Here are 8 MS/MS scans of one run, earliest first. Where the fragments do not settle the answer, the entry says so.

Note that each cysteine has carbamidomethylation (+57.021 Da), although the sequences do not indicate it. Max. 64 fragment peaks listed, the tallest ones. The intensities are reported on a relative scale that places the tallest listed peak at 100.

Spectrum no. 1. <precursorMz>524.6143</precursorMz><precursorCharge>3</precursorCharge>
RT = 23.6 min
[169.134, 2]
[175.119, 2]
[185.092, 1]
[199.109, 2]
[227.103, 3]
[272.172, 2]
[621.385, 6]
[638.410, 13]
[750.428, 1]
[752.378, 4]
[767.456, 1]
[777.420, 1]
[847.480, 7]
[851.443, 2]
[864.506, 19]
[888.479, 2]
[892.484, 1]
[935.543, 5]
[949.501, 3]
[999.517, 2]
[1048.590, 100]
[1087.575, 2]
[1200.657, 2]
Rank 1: EEILAQAKENEK(ac)K 0.20 or EEILAQAK(ac)ENEKK 0.15 or other 0.65
The doubt is over which residue is modified.
Labelled peaks (first sequence): 888.479 -> y7 | 1087.575 -> y9 | 1200.657 -> y10 | 999.517 -> y8-NH3

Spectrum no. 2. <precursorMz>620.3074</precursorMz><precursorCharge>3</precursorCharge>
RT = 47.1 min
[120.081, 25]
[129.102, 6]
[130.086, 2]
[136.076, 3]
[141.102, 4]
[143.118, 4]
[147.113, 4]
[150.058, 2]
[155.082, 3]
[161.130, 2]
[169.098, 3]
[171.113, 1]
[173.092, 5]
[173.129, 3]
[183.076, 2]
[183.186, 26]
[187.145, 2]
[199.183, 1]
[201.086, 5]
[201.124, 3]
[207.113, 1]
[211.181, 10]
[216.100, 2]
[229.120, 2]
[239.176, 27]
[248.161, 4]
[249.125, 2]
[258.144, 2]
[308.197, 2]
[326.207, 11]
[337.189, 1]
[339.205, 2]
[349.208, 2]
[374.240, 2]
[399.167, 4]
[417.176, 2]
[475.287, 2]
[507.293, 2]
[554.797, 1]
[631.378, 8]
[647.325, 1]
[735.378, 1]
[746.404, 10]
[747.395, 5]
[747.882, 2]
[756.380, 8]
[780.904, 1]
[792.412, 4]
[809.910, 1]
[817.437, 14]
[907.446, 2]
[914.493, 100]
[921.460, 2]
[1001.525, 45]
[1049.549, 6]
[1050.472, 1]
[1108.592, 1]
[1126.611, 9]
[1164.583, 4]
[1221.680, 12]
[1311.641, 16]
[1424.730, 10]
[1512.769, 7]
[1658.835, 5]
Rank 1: unidentified

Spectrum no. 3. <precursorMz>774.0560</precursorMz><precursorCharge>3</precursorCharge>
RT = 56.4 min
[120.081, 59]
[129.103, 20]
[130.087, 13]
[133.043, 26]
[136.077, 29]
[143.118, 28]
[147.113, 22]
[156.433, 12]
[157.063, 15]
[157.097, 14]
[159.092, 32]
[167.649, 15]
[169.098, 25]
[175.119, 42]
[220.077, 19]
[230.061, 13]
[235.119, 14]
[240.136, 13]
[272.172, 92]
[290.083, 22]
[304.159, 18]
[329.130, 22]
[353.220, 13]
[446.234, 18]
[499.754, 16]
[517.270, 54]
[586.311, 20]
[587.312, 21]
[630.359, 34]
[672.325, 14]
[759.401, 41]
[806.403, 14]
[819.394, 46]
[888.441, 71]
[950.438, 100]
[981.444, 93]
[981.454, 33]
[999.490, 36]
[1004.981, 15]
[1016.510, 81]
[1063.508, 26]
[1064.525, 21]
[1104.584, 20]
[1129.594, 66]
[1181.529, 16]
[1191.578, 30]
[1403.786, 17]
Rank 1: LK(me)SM(ox)EAEMIQLQEELAAAER 0.55 or LKSM(ox)E(me)AEMIQLQEELAAAER 0.15 or LKSM(ox)EAE(me)MIQLQEELAAAER 0.15 or other 0.15
The doubt is over which residue is modified.
Labelled peaks (first sequence): 175.119 -> y1 | 304.159 -> y2 | 446.234 -> y4 | 517.270 -> y5 | 630.359 -> y6 | 759.401 -> y7 | 888.441 -> y8 | 1016.510 -> y9 | 1129.594 -> y10 | 819.394 -> b7 | 950.438 -> b8 | 1063.508 -> b9 | 1191.578 -> b10 | 999.490 -> y9-NH3 | 499.754 -> y9-H2O²⁺ | 672.325 -> b6-H2O | 1064.525 -> b19-H2O²⁺

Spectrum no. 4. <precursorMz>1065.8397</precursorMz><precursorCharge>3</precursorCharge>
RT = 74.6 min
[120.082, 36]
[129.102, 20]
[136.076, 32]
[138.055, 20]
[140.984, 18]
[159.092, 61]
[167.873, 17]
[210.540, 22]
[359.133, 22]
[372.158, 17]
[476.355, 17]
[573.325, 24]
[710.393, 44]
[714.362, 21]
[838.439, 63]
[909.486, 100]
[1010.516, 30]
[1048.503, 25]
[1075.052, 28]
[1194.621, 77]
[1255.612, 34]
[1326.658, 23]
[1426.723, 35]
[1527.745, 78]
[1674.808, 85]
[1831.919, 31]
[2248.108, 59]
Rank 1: WGDAGAEYVVESTGVFTTMEK(fo)AGAHLQGGAK 0.40 or other 0.60
Labelled peaks: 573.325 -> y6 | 710.393 -> y7 | 838.439 -> y9 | 909.486 -> y10 | 1194.621 -> y12 | 1426.723 -> y14 | 1527.745 -> y15 | 1674.808 -> y16 | 359.133 -> b3 | 129.102 -> y1-H2O | 120.082 -> imm. F | 136.076 -> imm. Y | 159.092 -> imm. W

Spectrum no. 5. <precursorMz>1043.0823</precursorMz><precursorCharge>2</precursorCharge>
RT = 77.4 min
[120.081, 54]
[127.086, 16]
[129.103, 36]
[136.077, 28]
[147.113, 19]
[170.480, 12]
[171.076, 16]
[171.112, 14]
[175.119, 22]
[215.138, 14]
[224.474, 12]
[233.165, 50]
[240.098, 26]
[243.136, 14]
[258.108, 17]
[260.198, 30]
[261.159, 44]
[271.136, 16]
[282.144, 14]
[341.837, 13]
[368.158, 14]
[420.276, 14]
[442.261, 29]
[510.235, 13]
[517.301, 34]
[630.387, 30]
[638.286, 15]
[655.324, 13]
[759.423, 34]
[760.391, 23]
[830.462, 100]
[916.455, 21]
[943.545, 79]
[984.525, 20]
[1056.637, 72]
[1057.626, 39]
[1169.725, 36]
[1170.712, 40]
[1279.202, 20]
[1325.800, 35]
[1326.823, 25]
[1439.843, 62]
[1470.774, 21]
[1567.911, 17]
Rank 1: FLEQQNK(fo)ILLAELEQLK 0.90
Labelled peaks: 147.113 -> y1 | 260.198 -> y2 | 517.301 -> y4 | 630.387 -> y5 | 759.423 -> y6 | 830.462 -> y7 | 943.545 -> y8 | 1056.637 -> y9 | 1169.725 -> y10 | 1325.800 -> y11 | 1439.843 -> y12 | 1567.911 -> y13 | 261.159 -> b2 | 916.455 -> b7 | 129.103 -> y1-H2O | 233.165 -> a2 | 215.138 -> int LE-CO | 240.098 -> int EQ-H2O | 243.136 -> int LE | 258.108 -> int EQ | 120.081 -> imm. F

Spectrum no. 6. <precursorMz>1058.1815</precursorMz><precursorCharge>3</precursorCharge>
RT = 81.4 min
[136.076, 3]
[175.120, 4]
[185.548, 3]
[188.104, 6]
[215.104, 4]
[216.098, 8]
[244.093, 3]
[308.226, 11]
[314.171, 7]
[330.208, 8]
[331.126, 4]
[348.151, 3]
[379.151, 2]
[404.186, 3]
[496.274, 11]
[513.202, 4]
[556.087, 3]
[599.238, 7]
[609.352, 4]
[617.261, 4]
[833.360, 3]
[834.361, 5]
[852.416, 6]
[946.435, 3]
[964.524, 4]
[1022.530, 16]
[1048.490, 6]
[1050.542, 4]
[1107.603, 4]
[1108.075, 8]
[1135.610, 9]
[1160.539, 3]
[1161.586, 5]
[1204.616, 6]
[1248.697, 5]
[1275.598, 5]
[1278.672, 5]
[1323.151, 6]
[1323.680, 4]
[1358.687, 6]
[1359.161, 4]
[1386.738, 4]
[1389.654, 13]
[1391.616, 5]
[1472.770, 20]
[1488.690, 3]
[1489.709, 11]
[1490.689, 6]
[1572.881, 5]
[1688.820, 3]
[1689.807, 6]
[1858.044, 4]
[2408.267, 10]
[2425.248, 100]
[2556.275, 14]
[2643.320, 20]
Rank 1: NTDQASMPDNTAAQK(fo)VSHLLGINVTDFTR 0.35 or other 0.65
Labelled peaks: 175.120 -> y1 | 852.416 -> y7 | 1022.530 -> y9 | 1135.610 -> y10 | 1248.697 -> y11 | 1472.770 -> y13 | 2425.248 -> y22 | 2556.275 -> y23 | 2643.320 -> y24 | 216.098 -> b2 | 331.126 -> b3 | 617.261 -> b6 | 1204.616 -> y22-NH3²⁺ | 513.202 -> b5-NH3 | 599.238 -> b6-H2O | 1490.689 -> b28-H2O²⁺ | 188.104 -> a2 | 244.093 -> int DQ

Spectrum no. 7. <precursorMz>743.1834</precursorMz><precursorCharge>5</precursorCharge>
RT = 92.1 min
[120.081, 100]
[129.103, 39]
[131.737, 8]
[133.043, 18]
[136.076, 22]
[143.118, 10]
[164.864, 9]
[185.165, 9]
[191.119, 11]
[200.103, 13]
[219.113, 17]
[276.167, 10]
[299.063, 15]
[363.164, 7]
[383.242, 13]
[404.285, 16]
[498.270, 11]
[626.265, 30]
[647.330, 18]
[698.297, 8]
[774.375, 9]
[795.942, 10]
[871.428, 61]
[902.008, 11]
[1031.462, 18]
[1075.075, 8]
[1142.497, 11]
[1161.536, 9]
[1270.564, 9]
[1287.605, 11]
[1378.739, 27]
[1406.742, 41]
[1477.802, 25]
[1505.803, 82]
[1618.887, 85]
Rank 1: unassigned

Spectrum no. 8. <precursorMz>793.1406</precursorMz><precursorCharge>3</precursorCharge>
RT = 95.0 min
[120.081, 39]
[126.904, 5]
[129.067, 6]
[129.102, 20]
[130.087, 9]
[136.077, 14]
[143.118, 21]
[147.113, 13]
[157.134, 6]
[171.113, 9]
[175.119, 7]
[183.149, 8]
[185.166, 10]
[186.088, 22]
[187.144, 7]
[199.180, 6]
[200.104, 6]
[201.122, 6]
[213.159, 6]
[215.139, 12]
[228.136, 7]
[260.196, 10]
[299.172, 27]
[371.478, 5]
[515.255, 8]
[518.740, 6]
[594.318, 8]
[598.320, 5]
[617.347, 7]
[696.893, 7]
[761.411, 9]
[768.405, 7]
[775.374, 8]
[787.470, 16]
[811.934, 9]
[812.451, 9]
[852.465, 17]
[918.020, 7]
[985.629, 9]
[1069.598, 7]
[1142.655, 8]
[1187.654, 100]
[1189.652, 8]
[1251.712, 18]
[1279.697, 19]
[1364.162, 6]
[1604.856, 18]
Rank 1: ELASALK(me)SALSGHLETVILGLLK 0.30 or E(me)LASALKSALSGHLETVILGLLK 0.10 or other 0.60
The doubt is over which residue is modified.
Labelled peaks (first sequence): 147.113 -> y1 | 260.196 -> y2 | 187.144 -> y3²⁺ | 985.629 -> y9 | 1279.697 -> b13 | 696.893 -> b14²⁺ | 761.411 -> b15²⁺ | 811.934 -> b16²⁺ | 918.020 -> b18²⁺ | 129.102 -> y1-H2O | 130.087 -> y1-NH3 | 1604.856 -> b16-H2O | 852.465 -> b17-H2O²⁺ | 215.139 -> a2 | 1251.712 -> a13 | 787.470 -> p-NH3³⁺

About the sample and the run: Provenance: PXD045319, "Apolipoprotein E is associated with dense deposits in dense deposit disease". Material from Homo sapiens was analysed. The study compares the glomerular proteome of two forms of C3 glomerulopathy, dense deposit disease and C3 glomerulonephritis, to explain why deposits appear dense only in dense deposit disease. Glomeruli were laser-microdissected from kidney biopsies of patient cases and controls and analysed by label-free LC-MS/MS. The protease here was trypsin.